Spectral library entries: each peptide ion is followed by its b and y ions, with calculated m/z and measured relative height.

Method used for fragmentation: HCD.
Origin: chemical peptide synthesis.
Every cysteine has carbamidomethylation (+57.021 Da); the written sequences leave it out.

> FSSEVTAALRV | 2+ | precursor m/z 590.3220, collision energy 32
235.108:16 b2
274.187:5 y2
315.700:2 y6++
322.140:2 b3
387.271:7 y3
451.182:7 b4
458.309:14 y4
529.346:29 y5
630.393:100 y6
729.462:50 y7
858.504:22 y8
945.536:57 y9
1032.568:28 y10

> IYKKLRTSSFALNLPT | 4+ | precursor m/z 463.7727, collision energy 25
120.066:6 y1
217.118:100 y2
277.155:3 b2
330.202:5 y3
359.885:2 b9+++
408.908:7 b10+++
432.587:15 b11+++
470.282:4 b12+++
508.296:16 b13+++
539.324:30 b9++
545.991:4 b14+++
557.329:3 y5
612.859:58 b10++
648.377:86 b11++
704.919:40 b12++
761.941:95 b13++
818.483:4 b14++

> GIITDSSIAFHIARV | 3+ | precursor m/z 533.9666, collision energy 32
118.086:4 y1
171.113:46 b2
274.187:11 y2
284.197:15 b3
298.187:11 y5++
345.224:30 y3
371.722:9 y6++
385.245:5 b4
407.240:17 y7++
458.309:32 y4
463.782:14 y8++
500.271:1 b5
507.298:18 y9++
550.814:46 y10++
595.367:60 y5
608.328:51 y11++
658.852:100 y12++
663.856:6 b13++
715.394:34 y13++
742.436:58 y6
813.473:99 y7
926.557:20 y8
1013.589:14 y9
1100.621:16 y10
1215.648:11 y11
1316.696:4 y12
1326.705:1 b13

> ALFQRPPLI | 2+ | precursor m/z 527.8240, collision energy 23
132.102:9 y1
185.128:40 b2
332.197:12 b3
342.239:2 y3
357.208:5 b6++
362.229:1 y6++
405.735:9 b7++
435.763:100 y7++
439.292:28 y4
460.255:4 b4
462.277:25 b8++
492.305:9 y8++
595.393:29 y5
616.357:25 b5
713.409:2 b6
723.451:47 y6
870.520:83 y7
923.546:11 b8

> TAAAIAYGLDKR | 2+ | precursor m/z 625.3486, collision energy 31
173.092:34 b2
175.119:29 y1
244.129:52 b3
303.214:46 y2
315.166:61 b4
411.727:7 y7++
428.250:16 b5
468.269:12 y8++
499.287:7 b6
503.788:15 y9++
539.306:31 y10++
574.825:7 y11++
588.346:36 y5
751.410:51 y6
822.447:100 y7
935.531:38 y8
1006.568:23 y9
1077.605:18 y10

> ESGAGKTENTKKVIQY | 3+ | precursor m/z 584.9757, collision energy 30
182.081:73 y1
217.082:20 b2
274.103:10 b3
310.140:27 y2
497.290:7 y8++
612.335:13 y10++
616.318:7 b12++
631.305:7 b7
650.387:13 y5
665.852:13 b13++
676.383:7 y11++
704.893:43 y12++
722.394:33 b14++
740.412:13 y13++
768.923:100 y14++
786.423:27 b15++
812.439:33 y15++
993.573:3 y8

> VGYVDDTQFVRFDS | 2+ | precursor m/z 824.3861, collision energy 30
157.097:7 b2
320.160:82 b3
368.145:2 y3
419.229:7 b4
524.246:49 y4
534.256:5 b5
623.315:22 y5
640.817:2 b11++
649.283:3 b6
746.341:1 y12++
750.330:2 b7
770.383:31 y6
771.865:1 b13++
878.389:2 b8
898.442:22 y7
999.489:35 y8
1025.457:2 b9
1114.516:33 y9
1124.526:12 b10
1229.543:100 y10
1280.627:3 b11
1328.612:35 y11
1491.675:4 y12
1548.697:7 y13

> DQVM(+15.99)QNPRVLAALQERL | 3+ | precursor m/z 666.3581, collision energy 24
132.102:2 y1
244.093:79 b2
288.203:2 y2
329.698:1 y5++
343.161:19 b3
417.246:4 y3
457.277:2 y8++
490.197:8 b4
493.230:5 b8++
542.764:9 b9++
545.304:9 y4
584.862:3 y10++
599.306:6 b10++
618.255:2 b5
633.388:45 y11++
634.824:7 b11++
658.388:9 y5
670.343:6 b12++
690.410:24 y12++
726.885:2 b13++
729.425:11 y6
732.298:5 b6
754.439:37 y13++
800.462:17 y7
827.956:91 y14++
877.491:100 y15++
913.547:4 y8
1012.615:1 y9

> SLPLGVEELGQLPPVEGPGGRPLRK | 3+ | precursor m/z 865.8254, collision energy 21
201.123:33 b2
298.176:11 b3
469.288:11 y9++
567.350:11 b6
680.396:100 y13++
736.938:22 y14++
800.968:22 y15++
829.478:78 y16++
886.021:22 y17++
950.542:22 y18++
1015.063:44 y19++
1064.597:11 y20++
1093.108:44 y21++
1149.650:11 y22++
1198.176:67 y23++

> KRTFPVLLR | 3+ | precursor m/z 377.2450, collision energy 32
175.119:43 y1
267.163:3 b4++
285.203:3 b2
288.203:28 y2
299.208:7 y5++
315.690:19 b5++
365.224:2 b6++
386.251:5 b3
401.287:100 y3
500.355:50 y4
533.319:29 b4
597.408:26 y5
630.372:2 b5
729.441:3 b6